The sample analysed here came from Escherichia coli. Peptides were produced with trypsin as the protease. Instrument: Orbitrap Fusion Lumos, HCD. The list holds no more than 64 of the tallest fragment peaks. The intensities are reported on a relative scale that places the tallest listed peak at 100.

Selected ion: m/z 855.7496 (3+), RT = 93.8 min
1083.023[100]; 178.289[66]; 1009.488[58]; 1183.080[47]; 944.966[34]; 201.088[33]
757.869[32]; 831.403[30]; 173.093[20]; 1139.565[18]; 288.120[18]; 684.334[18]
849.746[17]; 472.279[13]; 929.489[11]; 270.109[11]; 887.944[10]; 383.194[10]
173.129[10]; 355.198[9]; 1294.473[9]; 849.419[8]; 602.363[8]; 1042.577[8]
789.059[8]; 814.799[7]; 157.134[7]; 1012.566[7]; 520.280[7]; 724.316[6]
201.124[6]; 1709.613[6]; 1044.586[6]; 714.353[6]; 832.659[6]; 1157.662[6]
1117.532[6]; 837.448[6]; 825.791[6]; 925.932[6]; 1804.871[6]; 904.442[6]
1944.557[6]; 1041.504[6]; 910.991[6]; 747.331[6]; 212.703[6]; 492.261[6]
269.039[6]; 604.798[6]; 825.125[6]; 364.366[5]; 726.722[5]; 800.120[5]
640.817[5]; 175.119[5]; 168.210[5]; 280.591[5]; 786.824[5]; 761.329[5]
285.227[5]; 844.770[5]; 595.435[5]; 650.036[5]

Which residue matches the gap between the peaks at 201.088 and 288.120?
It works out to 87.032, which fits serine (S) (residue mass 87.032).

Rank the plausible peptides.
1. AESLFENLFFSEDRYDLSAVGR (0.99)

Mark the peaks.
175.119 y1 | 602.363 y6 | 640.817 y11^2 | 684.334 y12^2 | 757.869 y13^2 | 831.403 y14^2 | 887.944 y15^2 | 944.966 y16^2 | 1009.488 y17^2 | 1083.023 y18^2 | 1139.565 y19^2 | 1183.080 y20^2 | 789.059 y20^3 | 201.088 b2 | 288.120 b3 | 904.442 b8 | 270.109 b3-H2O | 383.194 b4-H2O | 173.093 a2 | 849.746 precursor-H2O^3 | 173.129 internal SL-CO | 201.124 internal SL